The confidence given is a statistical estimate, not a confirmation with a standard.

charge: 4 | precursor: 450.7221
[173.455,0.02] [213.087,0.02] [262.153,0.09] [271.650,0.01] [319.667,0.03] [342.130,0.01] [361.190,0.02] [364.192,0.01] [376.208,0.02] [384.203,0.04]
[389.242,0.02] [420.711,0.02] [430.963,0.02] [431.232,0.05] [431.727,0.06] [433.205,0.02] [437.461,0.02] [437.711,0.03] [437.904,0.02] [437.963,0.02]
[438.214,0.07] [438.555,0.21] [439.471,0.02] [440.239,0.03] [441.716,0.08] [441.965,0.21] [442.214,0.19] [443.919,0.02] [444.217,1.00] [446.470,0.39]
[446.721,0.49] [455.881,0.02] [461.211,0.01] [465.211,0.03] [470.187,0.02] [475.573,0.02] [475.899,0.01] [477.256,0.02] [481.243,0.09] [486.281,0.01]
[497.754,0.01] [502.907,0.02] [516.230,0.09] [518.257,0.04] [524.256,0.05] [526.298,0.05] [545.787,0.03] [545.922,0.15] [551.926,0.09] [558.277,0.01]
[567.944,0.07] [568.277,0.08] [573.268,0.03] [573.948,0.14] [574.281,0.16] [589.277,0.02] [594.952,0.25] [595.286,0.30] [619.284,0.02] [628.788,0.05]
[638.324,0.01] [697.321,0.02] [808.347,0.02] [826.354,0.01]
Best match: QTEQYRDQPQHLEK
P(correct): 0.99
Elemental formula: C76H118N24O27
Mass error: -0.3 ppm
Intensity explained: 35%
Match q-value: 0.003
Species: Mus musculus
Neutral mass: 1798.859 Da
Residues whose order the peaks leave open: Q1-T2, P9-Q10, L12-E13
Annotation:
  213.087 b2-NH3
  342.130 b3-NH3
  376.208 y6^2
  384.203 y9^3
  389.242 y3
  431.232 y7-H2O^2
  431.727 y7-NH3^2
  438.555 y10^3
  440.239 y7^2
  446.470 parent-NH3^4
  446.721 parent-NH3^4+i
  461.211 b7^2
  470.187 b4-NH3
  481.243 y11^3
  497.754 y8^2
  516.230 b8-H2O^2
  524.256 y12^3
  526.298 y4
  551.926 b13^3
  628.788 b10-H2O^2
  697.321 b11-H2O^2

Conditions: Sample from Mus musculus. Experimental condition: run type: fraction series; strain: C57BL/6; material: hippocampus; extract: synaptosome fraction; treatment: DSSO cross-linking; fraction: SCX fraction 19. The digest was prepared with trypsin. Fragmentation: CID; instrument: LTQ Orbitrap Elite.